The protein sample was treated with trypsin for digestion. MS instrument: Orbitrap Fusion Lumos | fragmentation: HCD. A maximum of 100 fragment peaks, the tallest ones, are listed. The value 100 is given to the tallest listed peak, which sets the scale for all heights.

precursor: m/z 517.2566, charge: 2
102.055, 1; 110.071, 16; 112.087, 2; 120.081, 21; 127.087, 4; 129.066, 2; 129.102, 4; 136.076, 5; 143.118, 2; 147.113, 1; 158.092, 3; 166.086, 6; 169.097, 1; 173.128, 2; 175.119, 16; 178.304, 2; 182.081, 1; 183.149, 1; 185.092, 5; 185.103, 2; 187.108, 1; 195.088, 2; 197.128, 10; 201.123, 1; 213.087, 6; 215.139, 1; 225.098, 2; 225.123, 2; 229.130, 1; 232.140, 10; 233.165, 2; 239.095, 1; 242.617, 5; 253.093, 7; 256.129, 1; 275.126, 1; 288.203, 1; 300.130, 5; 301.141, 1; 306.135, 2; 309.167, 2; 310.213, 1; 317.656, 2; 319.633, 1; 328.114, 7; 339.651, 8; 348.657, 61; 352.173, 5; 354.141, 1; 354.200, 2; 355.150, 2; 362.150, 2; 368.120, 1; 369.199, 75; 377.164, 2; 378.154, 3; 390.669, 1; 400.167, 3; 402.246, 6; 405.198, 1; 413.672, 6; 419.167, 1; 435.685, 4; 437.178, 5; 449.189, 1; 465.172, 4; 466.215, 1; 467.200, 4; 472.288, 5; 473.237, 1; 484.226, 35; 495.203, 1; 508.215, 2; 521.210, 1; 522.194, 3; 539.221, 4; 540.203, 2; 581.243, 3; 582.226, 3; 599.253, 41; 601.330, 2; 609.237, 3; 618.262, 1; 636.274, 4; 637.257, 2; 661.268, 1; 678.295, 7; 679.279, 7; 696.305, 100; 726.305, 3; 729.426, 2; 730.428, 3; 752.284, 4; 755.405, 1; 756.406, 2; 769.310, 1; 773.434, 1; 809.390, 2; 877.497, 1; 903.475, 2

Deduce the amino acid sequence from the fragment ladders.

For the precursor at m/z 517.2566 in charge state 2+, the neutral mass is 1032.499 Da.

y ladder, starting at 19.018 for water plus a proton, read from the C-terminus:
y1 175.119: +156.101 = R
y2 232.140: +57.021 = G
y3 369.199: +137.059 = H
y4 484.226: +115.027 = D
y5 599.253: +115.027 = D
y6 696.305: +97.052 = P
y7 809.390: +113.085 = L/I
Last y ion to MH+: 224.12 = a gap of unknown composition

Reading, N- to C-terminus: [gap 224.12]LPDDHGR (unresolved stretches are given as masses). Any L could be I.

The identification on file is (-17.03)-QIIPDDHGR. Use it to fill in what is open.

(-17.03)-QI accounts for the 224.12 gap (calc. 224.116).
Whole peptide: calculated 1032.499 Da, measured 1032.499.

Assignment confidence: confident, 99%
Annotated peaks:
110.07	immonium H
112.09	immonium R-NH3
158.09	y1-NH3
175.12	y1
185.09	int PD-CO
195.09	int HG
197.13	a2
213.09	int PD
225.10	int DH-CO
225.12	b2
232.14	y2
242.62	y4++
253.09	int DH
300.13	y5++
310.21	a3
328.11	int PDD
339.65	y6-H2O++
348.66	y6++
352.17	y3-NH3
368.12	int DDH
369.20	y3
405.20	y7++
465.17	int PDDH
466.22	y4-H2O
467.20	y4-NH3
484.23	y4
522.19	int PDDHG
581.24	y5-H2O
582.23	y5-NH3
599.25	y5
678.30	y6-H2O
679.28	y6-NH3
696.31	y6
809.39	y7